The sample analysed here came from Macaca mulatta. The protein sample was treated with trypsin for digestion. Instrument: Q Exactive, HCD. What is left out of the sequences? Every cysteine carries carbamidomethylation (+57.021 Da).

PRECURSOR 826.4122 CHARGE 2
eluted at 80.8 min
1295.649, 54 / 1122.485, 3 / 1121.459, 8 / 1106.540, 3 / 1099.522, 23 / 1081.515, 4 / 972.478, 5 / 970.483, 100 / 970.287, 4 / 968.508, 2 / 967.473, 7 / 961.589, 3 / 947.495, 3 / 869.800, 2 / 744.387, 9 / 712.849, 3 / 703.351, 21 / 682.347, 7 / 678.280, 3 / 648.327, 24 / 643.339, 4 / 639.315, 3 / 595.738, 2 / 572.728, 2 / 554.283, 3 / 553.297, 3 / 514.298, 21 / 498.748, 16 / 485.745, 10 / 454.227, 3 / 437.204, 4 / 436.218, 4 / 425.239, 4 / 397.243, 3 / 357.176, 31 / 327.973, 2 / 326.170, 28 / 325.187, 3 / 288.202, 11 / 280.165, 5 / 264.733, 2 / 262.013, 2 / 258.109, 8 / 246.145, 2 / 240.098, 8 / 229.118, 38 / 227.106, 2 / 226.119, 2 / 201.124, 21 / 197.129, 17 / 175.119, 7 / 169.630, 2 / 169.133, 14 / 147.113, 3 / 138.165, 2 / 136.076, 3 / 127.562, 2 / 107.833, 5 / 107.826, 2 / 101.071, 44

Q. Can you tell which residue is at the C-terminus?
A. R = arginine.

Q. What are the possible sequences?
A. VEQPVEPETEPELR
Match probability: 99%

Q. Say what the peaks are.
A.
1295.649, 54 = y11 / 1122.485, 3 = ? / 1121.459, 8 = ? / 1106.540, 3 = ? / 1099.522, 23 = y9 / 1081.515, 4 = y9-H2O / 972.478, 5 = ? / 970.483, 100 = y8 / 970.287, 4 = ? / 968.508, 2 = ? / 967.473, 7 = ? / 961.589, 3 = ? / 947.495, 3 = ? / 869.800, 2 = ? / 744.387, 9 = y6 / 712.849, 3 = ? / 703.351, 21 = y12-H2O 2+ / 682.347, 7 = ? / 678.280, 3 = ? / 648.327, 24 = y11 2+ / 643.339, 4 = y5 / 639.315, 3 = y11-H2O 2+ / 595.738, 2 = ? / 572.728, 2 = ? / 554.283, 3 = ? / 553.297, 3 = b5 / 514.298, 21 = y4 / 498.748, 16 = ? / 485.745, 10 = y8 2+ / 454.227, 3 = b4 / 437.204, 4 = b4-NH3 / 436.218, 4 = b4-H2O / 425.239, 4 = ? / 397.243, 3 = ? / 357.176, 31 = b3 / 327.973, 2 = ? / 326.170, 28 = int(PVE) / 325.187, 3 = int(QPV) / 288.202, 11 = y2 / 280.165, 5 = ? / 264.733, 2 = ? / 262.013, 2 = ? / 258.109, 8 = int(EQ) / 246.145, 2 = ? / 240.098, 8 = int(EQ-H2O) / 229.118, 38 = b2 / 227.106, 2 = ? / 226.119, 2 = int(QP) / 201.124, 21 = a2 / 197.129, 17 = int(PV) / 175.119, 7 = y1 / 169.630, 2 = ? / 169.133, 14 = int(PV-CO) / 147.113, 3 = ? / 138.165, 2 = ? / 136.076, 3 = ? / 127.562, 2 = ? / 107.833, 5 = ? / 107.826, 2 = ? / 101.071, 44 = imm(Q)

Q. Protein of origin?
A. Apolipoprotein E (APOE, Q28502), residues 20 to 33 (not unique: other genes encoding it, 1).

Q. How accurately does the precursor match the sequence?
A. The computed m/z is 826.4123; the error is therefore -0.1 ppm.

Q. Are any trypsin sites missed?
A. Zero.

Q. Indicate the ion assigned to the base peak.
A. m/z 970.483 is due to y8, that is, the last 8 residues (PETEPELR), charge 1+.